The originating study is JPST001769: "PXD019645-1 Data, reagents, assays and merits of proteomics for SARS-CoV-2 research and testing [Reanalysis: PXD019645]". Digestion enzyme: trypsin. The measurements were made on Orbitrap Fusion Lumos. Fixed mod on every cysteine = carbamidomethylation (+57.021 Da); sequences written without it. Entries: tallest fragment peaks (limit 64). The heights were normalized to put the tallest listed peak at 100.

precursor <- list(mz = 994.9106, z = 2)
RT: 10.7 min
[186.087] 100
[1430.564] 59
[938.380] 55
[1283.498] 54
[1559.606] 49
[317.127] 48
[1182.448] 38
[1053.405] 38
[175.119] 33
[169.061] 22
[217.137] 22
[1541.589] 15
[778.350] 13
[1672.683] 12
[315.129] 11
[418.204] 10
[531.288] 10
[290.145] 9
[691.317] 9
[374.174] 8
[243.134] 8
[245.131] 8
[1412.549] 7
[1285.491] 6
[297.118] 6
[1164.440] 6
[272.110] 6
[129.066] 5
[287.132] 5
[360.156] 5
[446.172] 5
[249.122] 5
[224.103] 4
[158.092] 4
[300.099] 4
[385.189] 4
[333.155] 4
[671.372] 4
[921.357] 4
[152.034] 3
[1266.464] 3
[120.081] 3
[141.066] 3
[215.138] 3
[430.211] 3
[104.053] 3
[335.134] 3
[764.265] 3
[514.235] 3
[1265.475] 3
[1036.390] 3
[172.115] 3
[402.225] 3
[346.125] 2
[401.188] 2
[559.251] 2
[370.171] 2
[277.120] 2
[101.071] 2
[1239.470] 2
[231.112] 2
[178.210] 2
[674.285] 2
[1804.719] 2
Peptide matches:
#1 GQMIEFTEDCSCLQDR, probability 0.99
Formula: C79H125N23O31S3 | Calculated mass: 1987.8074 Da | Mass error: -0.4 ppm | Bonds covered: 14 of 15 | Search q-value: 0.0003 | Order not shown by the fragments: G1-Q2
Fragment annotation: [(101.071, "imm Q"), (104.053, "imm M"), (120.081, "imm F"), (158.092, "a2"), (169.061, "b2-17"), (175.119, "y1"), (186.087, "b2"), (215.138, "int IE-28"), (217.137, "int MI-28"), (231.112, "int FT-18"), (243.134, "int IE"), (245.131, "int MI"), (249.122, "int FT"), (277.120, "int EF"), (290.145, "y2"), (300.099, "b3-17"), (317.127, "b3"), (346.125, "int TED"), (374.174, "int MIE"), (418.204, "y3"), (430.211, "b4"), (531.288, "y4"), (559.251, "b5"), (674.285, "y5-17"), (691.317, "y5"), (778.350, "y6"), (921.357, "y7-17"), (938.380, "y7"), (1036.390, "y8-17"), (1053.405, "y8"), (1164.440, "y9-18"), (1182.448, "y9"), (1265.475, "y10-18"), (1266.464, "y10-17"), (1283.498, "y10"), (1412.549, "y11-18"), (1430.564, "y11"), (1541.589, "y12-18"), (1559.606, "y12"), (1672.683, "y13")]